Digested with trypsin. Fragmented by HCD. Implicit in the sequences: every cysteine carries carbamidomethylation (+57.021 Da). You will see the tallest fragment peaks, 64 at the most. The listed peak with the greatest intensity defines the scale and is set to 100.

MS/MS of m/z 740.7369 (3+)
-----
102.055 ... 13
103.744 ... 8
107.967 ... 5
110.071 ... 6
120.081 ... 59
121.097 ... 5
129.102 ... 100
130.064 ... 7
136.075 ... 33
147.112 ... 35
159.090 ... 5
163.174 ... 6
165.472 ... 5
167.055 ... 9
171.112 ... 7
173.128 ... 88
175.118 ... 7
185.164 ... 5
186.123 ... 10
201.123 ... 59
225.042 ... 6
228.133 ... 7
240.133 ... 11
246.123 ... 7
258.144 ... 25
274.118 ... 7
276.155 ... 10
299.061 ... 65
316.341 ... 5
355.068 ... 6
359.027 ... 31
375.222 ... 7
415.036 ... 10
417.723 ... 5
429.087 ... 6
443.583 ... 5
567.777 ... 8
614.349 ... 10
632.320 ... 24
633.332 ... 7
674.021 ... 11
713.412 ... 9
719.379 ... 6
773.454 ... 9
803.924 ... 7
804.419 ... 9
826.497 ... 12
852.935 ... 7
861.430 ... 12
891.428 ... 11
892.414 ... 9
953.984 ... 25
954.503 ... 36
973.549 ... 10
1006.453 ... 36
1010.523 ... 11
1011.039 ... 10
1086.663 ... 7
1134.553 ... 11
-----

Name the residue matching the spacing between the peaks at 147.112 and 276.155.
For a gap of 129.043, the match is glutamate (E), with residue mass 129.043.

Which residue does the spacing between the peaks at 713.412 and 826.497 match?
Here the gap is 113.085, a match for leucine or isoleucine (L/I) with its residue mass of 113.084.

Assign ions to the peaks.
147.112 y1
276.155 y2
375.222 y3
632.320 y6
891.428 y8
1006.453 y9
1134.553 y10
567.777 y10^2
803.924 y14^2
861.430 y15^2
953.984 y17^2
1010.523 y18^2
201.123 b2
614.349 b6
713.412 b7
826.497 b8
1086.663 b10
129.102 y1-18
258.144 y2-18
852.935 y15-17^2
173.128 a2
171.112 internal-LG
186.123 internal-GK
228.133 internal-VGA
102.055 imm(E)
120.081 imm(F)
804.419 y14^2+i

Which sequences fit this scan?
SLLGKDVLFLKDCVGAEVEK
Confidence: 99%

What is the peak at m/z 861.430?
What appears at m/z 861.430 is y15^2, namely the last 15 residues (DVLFLKDCVGAEVEK), charge 2+.